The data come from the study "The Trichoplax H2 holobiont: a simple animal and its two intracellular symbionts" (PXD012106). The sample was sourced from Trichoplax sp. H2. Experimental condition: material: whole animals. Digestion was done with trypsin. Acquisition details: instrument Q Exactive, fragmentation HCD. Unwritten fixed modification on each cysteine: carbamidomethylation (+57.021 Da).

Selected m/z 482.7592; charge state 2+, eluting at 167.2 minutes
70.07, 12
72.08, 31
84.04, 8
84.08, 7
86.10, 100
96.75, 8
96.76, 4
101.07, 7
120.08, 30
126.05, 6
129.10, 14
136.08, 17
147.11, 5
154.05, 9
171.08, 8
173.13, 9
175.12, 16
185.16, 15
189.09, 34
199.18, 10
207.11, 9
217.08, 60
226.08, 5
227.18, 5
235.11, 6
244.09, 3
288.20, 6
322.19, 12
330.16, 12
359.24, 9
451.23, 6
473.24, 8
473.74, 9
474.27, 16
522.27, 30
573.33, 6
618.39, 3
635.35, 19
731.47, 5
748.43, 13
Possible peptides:
* SELLAEFR (0.99)
Chemical formula: C43H69N11O14
Calculated monoisotopic mass: 963.5025 Da
Mass error: +1.3 ppm
Explained intensity: 60%
Bond coverage: 6 of 7
Precursor neutral mass: 963.504 Da
Stretches of unproven order: S1-E2
Fragment annotation: 84.04 -> E-H2O immonium, 86.10 -> L/I immonium, 120.08 -> F immonium, 175.12 -> y1, 189.09 -> a2, 199.18 -> int. LL-CO, 217.08 -> b2, 227.18 -> int. LL, 322.19 -> y2, 330.16 -> b3, 451.23 -> y3, 522.27 -> y4, 635.35 -> y5, 748.43 -> y6